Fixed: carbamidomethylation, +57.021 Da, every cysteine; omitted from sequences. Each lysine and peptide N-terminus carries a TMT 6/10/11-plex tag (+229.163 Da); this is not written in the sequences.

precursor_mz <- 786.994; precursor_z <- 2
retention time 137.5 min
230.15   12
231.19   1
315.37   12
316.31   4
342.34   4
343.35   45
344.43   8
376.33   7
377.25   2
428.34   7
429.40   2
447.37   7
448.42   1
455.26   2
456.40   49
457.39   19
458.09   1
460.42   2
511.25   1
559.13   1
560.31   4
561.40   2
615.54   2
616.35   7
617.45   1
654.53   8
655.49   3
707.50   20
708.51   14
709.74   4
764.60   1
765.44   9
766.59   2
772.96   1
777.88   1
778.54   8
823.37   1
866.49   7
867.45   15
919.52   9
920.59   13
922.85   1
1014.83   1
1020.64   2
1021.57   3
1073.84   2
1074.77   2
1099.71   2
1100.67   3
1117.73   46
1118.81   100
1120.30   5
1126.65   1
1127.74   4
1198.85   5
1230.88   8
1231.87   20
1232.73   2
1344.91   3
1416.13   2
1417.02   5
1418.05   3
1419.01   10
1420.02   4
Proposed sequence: IIPTPDFLAK
Match confidence: 99%
PTMs: only the fixed ones
Monoisotopic mass: 1571.9693 Da
Cleavages seen: 7 of 9
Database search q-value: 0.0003
Source protein: E3 ubiquitin-protein ligase (PAPYR_5673, A0ABQ8UGX6)
Protein positions: 501-510
Peak labels: {"376.33": "y1", "447.37": "y2", "560.31": "y3", "707.50": "y4", "919.52": "y6", "460.42": "y6 2+", "1117.73": "y8", "1230.88": "y9", "343.35": "b1", "456.40": "b2", "654.53": "b4", "866.49": "b6", "1099.71": "y8-H2O", "1100.67": "y8-NH3", "315.37": "a1", "428.34": "a2", "377.25": "y1 M+1", "448.42": "y2 M+1", "457.39": "b2 M+1", "561.40": "y3 M+1", "655.49": "b4 M+1"}

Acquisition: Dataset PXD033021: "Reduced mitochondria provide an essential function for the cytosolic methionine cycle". Taxonomy: Paratrimastix pyriformis. The sample: material: cells; tmt channels: differential centrifugation subcellular fractions (LOPIT). Enzyme used for proteolysis: trypsin. MS/MS on Orbitrap Fusion, fragmentation by CID. Low-resolution MS/MS; allow 0.5 m/z on fragment masses.